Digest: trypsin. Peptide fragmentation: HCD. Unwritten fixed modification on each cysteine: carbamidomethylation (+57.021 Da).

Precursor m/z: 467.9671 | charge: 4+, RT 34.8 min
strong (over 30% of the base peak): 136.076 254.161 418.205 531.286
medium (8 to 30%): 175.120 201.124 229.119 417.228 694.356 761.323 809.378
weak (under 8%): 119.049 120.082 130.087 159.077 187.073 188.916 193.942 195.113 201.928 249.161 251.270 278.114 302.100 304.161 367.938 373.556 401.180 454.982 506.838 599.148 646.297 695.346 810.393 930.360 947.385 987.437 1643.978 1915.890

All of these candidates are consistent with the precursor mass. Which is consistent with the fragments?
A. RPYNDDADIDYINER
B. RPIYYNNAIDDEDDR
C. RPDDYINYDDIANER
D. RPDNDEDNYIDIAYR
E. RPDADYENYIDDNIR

The answer is RPYNDDADIDYINER, option A. Matches among the b and y ions: 11 for A, 2 for B, 4 for C, 2 for D and 2 for E.

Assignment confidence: confident
Ion assignments: 136.076 is Imm-Y, 159.077 is int DA-CO, 175.120 is y1, 187.073 is int DA, 201.124 is int DI-CO, 229.119 is int DI, 254.161 is b2, 278.114 is int YN, 302.100 is int DDA, 304.161 is y2, 401.180 is y3-NH3, 417.228 is b3, 418.205 is y3, 531.286 is y4, 646.297 is b5, 694.356 is y5, 761.323 is b6, 809.378 is y6, 930.360 is b8-NH3, 947.385 is b8